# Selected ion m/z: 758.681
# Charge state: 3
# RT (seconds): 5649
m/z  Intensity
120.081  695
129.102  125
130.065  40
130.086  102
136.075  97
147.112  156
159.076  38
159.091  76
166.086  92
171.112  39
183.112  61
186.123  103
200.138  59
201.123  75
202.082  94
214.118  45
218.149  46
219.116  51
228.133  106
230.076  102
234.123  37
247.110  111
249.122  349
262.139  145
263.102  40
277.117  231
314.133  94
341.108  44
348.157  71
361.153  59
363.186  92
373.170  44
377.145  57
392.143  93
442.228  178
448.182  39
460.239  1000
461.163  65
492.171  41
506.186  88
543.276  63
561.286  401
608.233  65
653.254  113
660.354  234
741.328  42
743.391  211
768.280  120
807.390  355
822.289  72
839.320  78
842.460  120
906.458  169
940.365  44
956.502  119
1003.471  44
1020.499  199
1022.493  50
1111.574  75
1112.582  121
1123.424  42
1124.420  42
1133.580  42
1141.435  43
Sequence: FEDNFDATSNLNVM[+15.9949]VTPTDK (almost certain, 99%)
Mods: oxidation on M14
Molecular formula: C97H148N24O37S
Theoretical neutral mass: 2273.0158 Da
Share of listed intensity explained: 88%
Cleavages seen: 17 of 19
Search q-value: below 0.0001
Source protein: Oxygen-evolving enhancer protein 2-1, chloroplastic (PSBP1, Q42029)
Location: 126-145
Neutral mass: 2273.021 Da
Order taken from the database: F1-E2, S9-N10
Peak identities: 147.112 (y1) | 262.139 (y2) | 363.186 (y3) | 460.239 (y4) | 561.286 (y5) | 660.354 (y6) | 807.390 (y7) | 906.458 (y8) | 1020.499 (y9) | 1133.580 (y10) | 277.117 (b2) | 392.143 (b3) | 506.186 (b4) | 653.254 (b5) | 768.280 (b6) | 839.320 (b7) | 940.365 (b8) | 1141.435 (b10) | 129.102 (y1-H2O) | 130.086 (y1-NH3) | 442.228 (y4-H2O) | 543.276 (y5-H2O) | 743.391 (y7-CH4SO) | 842.460 (y8-CH4SO) | 956.502 (y9-CH4SO) | 1003.471 (y9-NH3) | 822.289 (b7-NH3) | 1123.424 (b10-H2O) | 1124.420 (b10-NH3) | 249.122 (a2) | 183.112 (int VT-H2O) | 186.123 (int NV-CO) | 200.138 (int NL-CO) | 201.123 (int VT) | 202.082 (int SN) | 214.118 (int NV) | 219.116 (int VM[+15.9949]-CO) | 228.133 (int NL) | 230.076 (int DN) | 247.110 (int VM[+15.9949]) | 263.102 (int FD) | 314.133 (int PTD) | 348.157 (int M[+15.9949]VT) | 361.153 (int NVM[+15.9949]) | 377.145 (int DNF) | 448.182 (int NFDA) | 492.171 (int DNFD) | 120.081 (immonium F)

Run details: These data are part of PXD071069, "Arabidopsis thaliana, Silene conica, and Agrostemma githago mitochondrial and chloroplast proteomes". Percoll-gradient chloroplasts from rosette leaves; lysis with PreOmics iST buffer, S-trap trypsin digestion; nanoLC (EASY-nLC 1200, Aurora 25 cm C18, 160 min gradient) on Q Exactive HF, positive ESI, data-dependent top-12 MS/MS; label-free quantification. Conditions of this sample: organism: Arabidopsis thaliana; strain: Col-0; material: purified chloroplasts from rosette leaves; time: about 9 weeks after sowing; medium: potting mix, short day (10 h light); extract: PreOmics iST lysis, S-trap tryptic digest. Digestion was done with trypsin. Run on Q Exactive HF, fragmented with HCD.